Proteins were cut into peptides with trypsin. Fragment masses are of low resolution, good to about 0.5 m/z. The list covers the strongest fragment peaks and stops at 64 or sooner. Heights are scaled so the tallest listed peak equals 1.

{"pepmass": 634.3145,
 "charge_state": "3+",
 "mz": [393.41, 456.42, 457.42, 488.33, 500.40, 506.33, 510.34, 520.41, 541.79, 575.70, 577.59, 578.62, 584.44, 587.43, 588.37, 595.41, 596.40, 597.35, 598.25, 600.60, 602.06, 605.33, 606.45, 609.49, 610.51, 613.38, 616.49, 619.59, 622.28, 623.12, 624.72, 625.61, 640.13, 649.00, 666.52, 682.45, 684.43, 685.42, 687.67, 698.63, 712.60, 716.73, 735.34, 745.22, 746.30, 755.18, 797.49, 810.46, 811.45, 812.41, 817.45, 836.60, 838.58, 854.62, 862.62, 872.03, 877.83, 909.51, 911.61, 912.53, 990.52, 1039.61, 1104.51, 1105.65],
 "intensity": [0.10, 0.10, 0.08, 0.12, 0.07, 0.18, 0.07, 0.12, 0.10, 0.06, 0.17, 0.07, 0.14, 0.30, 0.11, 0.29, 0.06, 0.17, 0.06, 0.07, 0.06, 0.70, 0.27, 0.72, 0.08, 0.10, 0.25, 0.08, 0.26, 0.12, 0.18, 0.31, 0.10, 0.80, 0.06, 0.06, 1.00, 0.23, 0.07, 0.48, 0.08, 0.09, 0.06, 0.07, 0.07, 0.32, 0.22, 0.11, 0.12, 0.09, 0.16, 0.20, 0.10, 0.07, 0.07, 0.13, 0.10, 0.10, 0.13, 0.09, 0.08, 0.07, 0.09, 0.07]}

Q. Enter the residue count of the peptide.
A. It contains 18 residues.

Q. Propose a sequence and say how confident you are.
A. GTAYLVEQGANISSDFTK
Match confidence: near certain

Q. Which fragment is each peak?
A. 684.43 y6; 649.00 y12²⁺; 609.49 b12²⁺; 605.33 b6; 698.63 y13²⁺; 755.18 y14²⁺; 587.43 b6-H2O; 606.45 b6 13C; 685.42 y6 13C; 797.49 y7; 836.60 y15²⁺; 506.33 b5; 597.35 y5; 584.44 y11²⁺; 911.61 y8; 872.03 y16²⁺; 488.33 b5-H2O; 520.41 y10²⁺; 588.37 b6-H2O 13C; 456.42 y8²⁺; 912.53 y8 13C; 1104.51 b11; 990.52 b10; 510.34 y4; 1039.61 y10; 1105.65 b11 13C; 862.62 b8; 598.25 y5 13C

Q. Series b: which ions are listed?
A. b5, b6, b8, b10, b11 and b12.

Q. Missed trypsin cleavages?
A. Zero missed sites.

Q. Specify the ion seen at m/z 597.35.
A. m/z 597.35 is identified as y5, representing the last 5 residues (SDFTK), charge 1+.

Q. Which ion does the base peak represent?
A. m/z 684.43 is due to y6, that is, the last 6 residues (SSDFTK), charge 1+.